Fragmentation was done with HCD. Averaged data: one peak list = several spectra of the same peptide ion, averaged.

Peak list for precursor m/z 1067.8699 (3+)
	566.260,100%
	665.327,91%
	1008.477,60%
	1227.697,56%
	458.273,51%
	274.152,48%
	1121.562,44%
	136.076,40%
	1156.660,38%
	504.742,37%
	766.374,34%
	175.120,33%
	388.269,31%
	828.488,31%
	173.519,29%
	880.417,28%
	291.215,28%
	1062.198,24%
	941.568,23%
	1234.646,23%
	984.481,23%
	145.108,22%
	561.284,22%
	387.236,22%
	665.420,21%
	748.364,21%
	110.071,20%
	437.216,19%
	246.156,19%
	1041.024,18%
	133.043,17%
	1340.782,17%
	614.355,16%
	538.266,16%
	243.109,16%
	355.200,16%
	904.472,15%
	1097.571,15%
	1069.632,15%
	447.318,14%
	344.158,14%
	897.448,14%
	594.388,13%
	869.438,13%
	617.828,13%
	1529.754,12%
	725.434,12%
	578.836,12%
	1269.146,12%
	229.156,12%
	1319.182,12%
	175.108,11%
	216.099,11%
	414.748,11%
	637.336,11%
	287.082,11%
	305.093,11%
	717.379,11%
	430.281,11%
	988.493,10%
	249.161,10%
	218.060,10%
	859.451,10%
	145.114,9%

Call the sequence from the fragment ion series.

The neutral mass of the precursor (m/z 1067.8699, 3+) is 3200.588 Da.

From the C-terminus, the y series, with water plus one proton (19.018) as its origin:
y1 175.120: +156.102 = R
y2 447.318: +272.198 = K(+144.10)
y3 594.388: +147.070 = F
y4 665.420: +71.032 = A
y5 828.488: +163.068 = Y
y6 941.568: +113.080 = L/I
y7 1069.632: +128.064 = Q
y8 1156.660: +87.028 = S
y9 1227.697: +71.037 = A
y10 1340.782: +113.085 = L/I
Gap from the last y ion to MH+: 1860.81 = unidentified residues

b ladder as read from the N-terminus, with a proton (1.007) as the base:
b1 274.152: +273.145 = E with the terminal +144.10
b2 437.216: +163.064 = Y
b3 566.260: +129.044 = E
b4 665.327: +99.067 = V
b5 766.374: +101.047 = T
b6 880.417: +114.043 = N
b7 1008.477: +128.060 = Q
b8 1121.562: +113.085 = L/I
b9 1234.646: +113.084 = L/I

Given the precursor mass, the b ion at 1234.646 and the y ion at 1340.782 break bonds that are 627.17 apart: unidentified residues

Putting the steps together: [+144.1021]-EYEVTNQLL<627.17>LASQLYAFK[+144.1021]R. This is not a full sequence. L is written for L/I.

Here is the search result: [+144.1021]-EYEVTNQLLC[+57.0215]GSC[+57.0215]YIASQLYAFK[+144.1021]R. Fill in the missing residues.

C[+57.0215]GSC[+57.0215]Y weighs 627.178, for the gap of 627.17.
The peptide's calculated mass is 3200.588 Da.

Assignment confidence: very strong
Interpreted peaks: b3 = 566.260 | b4 = 665.327 | b7 = 1008.477 | y9 = 1227.697 | b1 = 274.152 | b8 = 1121.562 | immonium Y = 136.076 | y8 = 1156.660 | b5 = 766.374 | y1 = 175.120 | y5 = 828.488 | b6 = 880.417 | p-NH3 3+ = 1062.198 | y6 = 941.568 | b9 = 1234.646 | y15 2+ = 984.481 | tag ion = 145.108 | y4 = 665.420 | b5-H2O = 748.364 | b2 = 437.216 | a1 = 246.156 | y16 2+ = 1041.024 | immonium C(cam) = 133.043 | y10 = 1340.782 | y9 2+ = 614.355 | a3 = 538.266 | internal-NQ = 243.109 | y14 2+ = 904.472 | y17 2+ = 1097.571 | y7 = 1069.632 | y2 = 447.318 | internal-TNQ = 344.158 | y3 = 594.388 | y8 2+ = 578.836 | y20 2+ = 1269.146 | internal-TN = 216.099 | y5 2+ = 414.748 | a4 = 637.336 | internal-C[+57.0215]GS-H2O = 287.082 | internal-C[+57.0215]GS = 305.093 | internal-C[+57.0215]G = 218.060